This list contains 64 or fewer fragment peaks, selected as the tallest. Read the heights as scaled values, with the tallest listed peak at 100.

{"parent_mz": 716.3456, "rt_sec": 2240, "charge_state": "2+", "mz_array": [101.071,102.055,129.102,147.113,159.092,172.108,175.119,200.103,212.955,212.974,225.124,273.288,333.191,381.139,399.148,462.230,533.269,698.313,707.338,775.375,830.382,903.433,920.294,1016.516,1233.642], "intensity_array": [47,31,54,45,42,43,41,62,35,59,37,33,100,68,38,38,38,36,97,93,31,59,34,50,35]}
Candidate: QASELQNQAEWK
Certainty: very high, 99%
PTMs: none
Formula: C61H94N18O22
Theoretical neutral mass: 1430.6790 Da
Mass error: -1.6 ppm
Share of listed intensity explained: 67%
Measured neutral mass: 1430.677 Da
Order not shown by the fragments: Q1-A2, S3-E4, N7-Q8
Ion assignments:
147.113 y1
333.191 y2
462.230 y3
533.269 y4
775.375 y6
903.433 y7
1016.516 y8
200.103 b2
129.102 y1-H2O
399.148 b4-NH3
101.071 a1
172.108 a2
707.338 precursor-H2O++
102.055 immonium E
159.092 immonium W

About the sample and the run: This one is from Bos taurus. Experimental condition: strain: German Holstein; material: kidney cortex and medulla; medium: total mixed ration, 15% crude protein. Enzyme used for proteolysis: trypsin. Data were collected on Q Exactive HF.